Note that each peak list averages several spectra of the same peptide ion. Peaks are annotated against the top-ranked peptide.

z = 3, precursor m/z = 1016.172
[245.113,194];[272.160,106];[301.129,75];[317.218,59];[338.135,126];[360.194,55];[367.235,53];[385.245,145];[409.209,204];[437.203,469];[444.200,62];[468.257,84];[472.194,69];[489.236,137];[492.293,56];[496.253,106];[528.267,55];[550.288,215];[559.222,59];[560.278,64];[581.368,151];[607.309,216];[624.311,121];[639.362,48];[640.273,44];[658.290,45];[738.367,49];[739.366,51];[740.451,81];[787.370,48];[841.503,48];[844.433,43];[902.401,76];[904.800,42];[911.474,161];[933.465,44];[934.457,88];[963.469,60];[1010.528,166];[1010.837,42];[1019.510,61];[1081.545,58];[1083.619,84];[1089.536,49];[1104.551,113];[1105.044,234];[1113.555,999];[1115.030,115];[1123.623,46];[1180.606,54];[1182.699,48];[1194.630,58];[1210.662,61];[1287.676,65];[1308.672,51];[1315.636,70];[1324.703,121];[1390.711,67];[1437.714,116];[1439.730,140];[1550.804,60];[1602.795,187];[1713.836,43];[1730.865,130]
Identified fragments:
317.218 → y3
738.367 → y6
1081.545 → y9
1180.606 → y10
1308.672 → y11
1437.714 → y12
1550.804 → y13
844.433 → y14^2
904.800 → y24^3
472.194 → b4
559.222 → b5
658.290 → b6
640.273 → b6-H2O
528.267 → b10-NH3^2
1089.536 → b20-H2O^2
444.200 → a4
Rank 1: GNYHSVSITIN[+0.9840]ATHIEQVETLYEELGK
Posterior probability: 0.90
PTMs: deamidation on N11
Formula: C134H208N34O47
Theoretical neutral mass: 3045.4931 Da
Explained intensity: 13%
Cleavages seen: 12 of 26
Protein's organism: Escherichia coli
Residues the ladder does not order: G1-Y3, S7-T13, E19-L21, Y22-E24, L25-K27

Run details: The sample is from Escherichia coli. Precursor fragmentation: HCD.